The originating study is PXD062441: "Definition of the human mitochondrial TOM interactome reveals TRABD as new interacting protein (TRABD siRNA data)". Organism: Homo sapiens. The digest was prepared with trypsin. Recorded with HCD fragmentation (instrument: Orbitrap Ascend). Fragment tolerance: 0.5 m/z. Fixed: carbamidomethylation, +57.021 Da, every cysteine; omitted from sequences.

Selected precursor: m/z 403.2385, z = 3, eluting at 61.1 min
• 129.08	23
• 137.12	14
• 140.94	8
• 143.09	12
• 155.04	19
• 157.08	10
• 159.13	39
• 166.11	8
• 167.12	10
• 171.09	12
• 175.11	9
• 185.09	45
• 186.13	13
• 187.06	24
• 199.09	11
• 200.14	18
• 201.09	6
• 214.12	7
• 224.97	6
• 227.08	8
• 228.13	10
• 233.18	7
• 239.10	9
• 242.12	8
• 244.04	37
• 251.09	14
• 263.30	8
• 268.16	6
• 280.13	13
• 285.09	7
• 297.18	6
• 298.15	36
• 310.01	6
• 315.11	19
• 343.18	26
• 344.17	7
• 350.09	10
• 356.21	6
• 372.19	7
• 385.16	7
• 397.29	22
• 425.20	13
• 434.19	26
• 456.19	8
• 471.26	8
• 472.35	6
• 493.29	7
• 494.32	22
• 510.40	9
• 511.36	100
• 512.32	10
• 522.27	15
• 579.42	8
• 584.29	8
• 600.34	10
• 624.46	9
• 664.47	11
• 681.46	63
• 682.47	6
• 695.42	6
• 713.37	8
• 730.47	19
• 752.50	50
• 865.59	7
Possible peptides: {"DAGVIAGLNVLR[+10.0083]": "99%"}
Mods: a heavy SILAC label on R12
Chemical formula: C46[13C]6H92N12[15N]4O16
Calculated monoisotopic mass: 1206.6960 Da
Assignments: a2 = 159.13, y1-18 = 167.12, y1 = 185.09, b2 = 187.06, b3 = 244.04, y2 = 298.15, b4 = 343.18, y3 = 397.29, b5 = 456.19, y4-18 = 493.29, y4-17 = 494.32, y4 = 511.36, b7 = 584.29, y5 = 624.46, y6 = 681.46, y6 isotope = 682.47, y7 = 752.50, y8 = 865.59